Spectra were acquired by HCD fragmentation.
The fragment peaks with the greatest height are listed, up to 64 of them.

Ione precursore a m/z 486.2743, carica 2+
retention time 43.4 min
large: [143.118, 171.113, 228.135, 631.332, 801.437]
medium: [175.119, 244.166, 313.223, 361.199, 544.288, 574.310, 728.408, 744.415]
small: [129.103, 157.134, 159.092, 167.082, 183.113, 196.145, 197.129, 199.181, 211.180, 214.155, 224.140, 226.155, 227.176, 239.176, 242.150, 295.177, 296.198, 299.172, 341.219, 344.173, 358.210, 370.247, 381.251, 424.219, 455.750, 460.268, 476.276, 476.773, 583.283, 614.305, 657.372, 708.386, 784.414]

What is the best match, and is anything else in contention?
1. AVGLGNVWR | firm, 99%

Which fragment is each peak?
a2 at 143.118, imm(W) at 159.092, b2 at 171.113, y1 at 175.119, b3 at 228.135, a4 at 313.223, b4 at 341.219, y2-NH3 at 344.173, y2 at 361.199, y3 at 460.268, y4 at 574.310, y5-NH3 at 614.305, y5 at 631.332, y6 at 744.415, y7-NH3 at 784.414, y7 at 801.437